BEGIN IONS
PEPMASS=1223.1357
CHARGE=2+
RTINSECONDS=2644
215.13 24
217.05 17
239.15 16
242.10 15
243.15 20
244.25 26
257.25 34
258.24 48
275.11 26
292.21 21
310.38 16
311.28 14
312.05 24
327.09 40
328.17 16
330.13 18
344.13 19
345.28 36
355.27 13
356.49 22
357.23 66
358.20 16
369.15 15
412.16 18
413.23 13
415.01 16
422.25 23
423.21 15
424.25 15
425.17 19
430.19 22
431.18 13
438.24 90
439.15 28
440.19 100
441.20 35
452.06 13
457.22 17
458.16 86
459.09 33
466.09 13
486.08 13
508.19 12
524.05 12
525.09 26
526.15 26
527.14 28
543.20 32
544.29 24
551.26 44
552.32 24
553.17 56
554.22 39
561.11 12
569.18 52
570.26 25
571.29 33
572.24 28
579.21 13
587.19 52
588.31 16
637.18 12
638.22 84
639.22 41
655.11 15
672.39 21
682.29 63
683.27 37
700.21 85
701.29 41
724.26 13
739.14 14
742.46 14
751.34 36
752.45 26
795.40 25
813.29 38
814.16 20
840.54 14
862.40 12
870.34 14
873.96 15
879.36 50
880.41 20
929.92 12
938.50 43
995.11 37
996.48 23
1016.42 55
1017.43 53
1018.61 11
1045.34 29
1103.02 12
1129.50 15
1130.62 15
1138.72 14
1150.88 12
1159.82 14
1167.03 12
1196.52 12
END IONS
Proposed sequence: LGADTIEIGTGNSSIHQLSLYQK
Confidence: confident
Elemental formula: C106H173N29O37
Calculated monoisotopic mass: 2444.2547 Da
Share of listed intensity explained: 45%
Bond coverage: 14 of 22
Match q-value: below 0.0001
Source protein: Uncharacterized N-acetyltransferase YvbK (yvbK, O32248)
Position in protein: 95-117
Protein's organism: Bacillus subtilis
Neutral mass: 2444.257 Da
Order not fixed by the main ion series: L1-A3, D4-T5, T10-S14, Q22-K23
Peak annotations: 242.10 b3, 275.11 y2, 430.19 a5, 438.24 y3, 439.15 y3 isotope, 440.19 b5-H2O, 441.20 b5-H2O isotope, 458.16 b5, 459.09 b5 isotope, 543.20 a6, 551.26 y4, 553.17 b6-H2O, 571.29 b6, 638.22 y5, 639.22 y5 isotope, 682.29 b7-H2O, 683.27 b7-H2O isotope, 700.21 b7, 701.29 b7 isotope, 751.34 y6, 795.40 b8-H2O, 813.29 b8, 814.16 b8 isotope, 862.40 y7-NH3, 870.34 b9, 879.36 y7, 880.41 y7 isotope, 1016.42 y8, 1129.50 y9

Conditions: Source species: Bacillus subtilis subsp. subtilis NCIB 3610 = ATCC 6051 = DSM 10. Sample conditions: strain: NCIB 3610; material: pellicle biofilm cells; time: 28 h. Digestion protease: trypsin. Fragmented using HCD. Fragment tolerance: 0.5 m/z.